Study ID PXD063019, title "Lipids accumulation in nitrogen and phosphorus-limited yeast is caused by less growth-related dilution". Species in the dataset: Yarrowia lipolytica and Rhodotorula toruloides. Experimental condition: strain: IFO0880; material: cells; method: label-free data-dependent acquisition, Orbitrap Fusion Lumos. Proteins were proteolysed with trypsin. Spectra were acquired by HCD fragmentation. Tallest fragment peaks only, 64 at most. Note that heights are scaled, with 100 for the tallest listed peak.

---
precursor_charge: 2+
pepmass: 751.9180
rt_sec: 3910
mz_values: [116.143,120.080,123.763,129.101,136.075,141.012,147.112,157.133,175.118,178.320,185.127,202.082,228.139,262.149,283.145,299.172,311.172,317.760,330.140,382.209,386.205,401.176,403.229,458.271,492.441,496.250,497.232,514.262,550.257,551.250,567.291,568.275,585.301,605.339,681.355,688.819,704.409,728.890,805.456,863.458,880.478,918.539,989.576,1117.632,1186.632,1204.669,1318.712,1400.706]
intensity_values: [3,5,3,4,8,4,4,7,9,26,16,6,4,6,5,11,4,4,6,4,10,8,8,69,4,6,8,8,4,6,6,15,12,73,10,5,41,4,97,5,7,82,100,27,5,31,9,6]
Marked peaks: 175.118 y1 +R | 262.149 y2 +S | 458.271 y4 +PV | 605.339 y5 +F | 704.409 y6 +V | 805.456 y7 +T | 403.229 y7++ | 918.539 y8 +L | 989.576 y9 +A | 1117.632 y10 +Q | 1204.669 y11 +S | 1318.712 y12 +N | 185.127 b2 +LA | 299.172 b3 +N | 386.205 b4 +S | 514.262 b5 +Q | 585.301 b6 +A | 496.250 b5-H2O | 497.232 b5-NH3 | 567.291 b6-H2O | 568.275 b6-NH3 | 681.355 b7-NH3 | 880.478 b9-H2O | 157.133 a2 | 202.082 internal-NS | 330.140 internal-NSQ | 401.176 internal-ANSQ | 120.080 imm(F)
Suggested sequence: LANSQALTVFPVSR
Match probability: 0.99
Next best: nothing close
Modifications: none
Chemical formula: C67H111N19O20